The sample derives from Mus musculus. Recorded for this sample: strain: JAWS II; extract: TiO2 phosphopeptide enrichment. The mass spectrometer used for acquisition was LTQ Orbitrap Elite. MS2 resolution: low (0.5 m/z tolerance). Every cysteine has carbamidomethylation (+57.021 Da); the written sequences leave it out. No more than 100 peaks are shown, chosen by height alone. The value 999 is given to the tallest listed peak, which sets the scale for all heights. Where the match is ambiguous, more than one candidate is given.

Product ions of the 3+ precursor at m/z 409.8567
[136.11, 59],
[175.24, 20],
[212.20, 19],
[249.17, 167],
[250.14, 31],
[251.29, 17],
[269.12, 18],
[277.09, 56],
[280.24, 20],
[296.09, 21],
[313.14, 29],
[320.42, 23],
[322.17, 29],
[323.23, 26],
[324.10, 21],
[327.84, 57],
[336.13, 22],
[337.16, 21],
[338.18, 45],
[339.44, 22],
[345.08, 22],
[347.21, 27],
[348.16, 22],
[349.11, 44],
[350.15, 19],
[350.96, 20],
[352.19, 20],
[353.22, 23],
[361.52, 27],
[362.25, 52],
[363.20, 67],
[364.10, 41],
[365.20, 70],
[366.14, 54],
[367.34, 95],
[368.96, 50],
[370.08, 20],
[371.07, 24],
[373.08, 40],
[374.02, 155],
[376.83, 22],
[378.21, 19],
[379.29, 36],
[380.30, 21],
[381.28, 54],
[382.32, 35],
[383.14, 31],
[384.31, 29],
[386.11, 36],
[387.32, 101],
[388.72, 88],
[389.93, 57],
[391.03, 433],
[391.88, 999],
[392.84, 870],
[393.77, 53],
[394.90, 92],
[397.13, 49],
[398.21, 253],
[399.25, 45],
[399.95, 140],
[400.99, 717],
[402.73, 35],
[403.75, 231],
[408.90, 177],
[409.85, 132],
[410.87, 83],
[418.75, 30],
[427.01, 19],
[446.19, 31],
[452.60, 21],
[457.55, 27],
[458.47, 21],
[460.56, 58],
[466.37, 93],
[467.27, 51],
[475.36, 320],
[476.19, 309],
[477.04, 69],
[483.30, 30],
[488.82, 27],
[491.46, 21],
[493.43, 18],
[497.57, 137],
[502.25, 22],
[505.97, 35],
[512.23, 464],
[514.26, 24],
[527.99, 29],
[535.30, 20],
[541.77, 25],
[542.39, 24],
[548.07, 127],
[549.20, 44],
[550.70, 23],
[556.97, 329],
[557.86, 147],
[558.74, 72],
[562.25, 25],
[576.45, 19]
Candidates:
1. NACVLLS[Phospho]QSR	40%
Marked peaks:
556.97: y4
391.88: y6^2
403.75: p-H2O^3
557.86: y4 iso1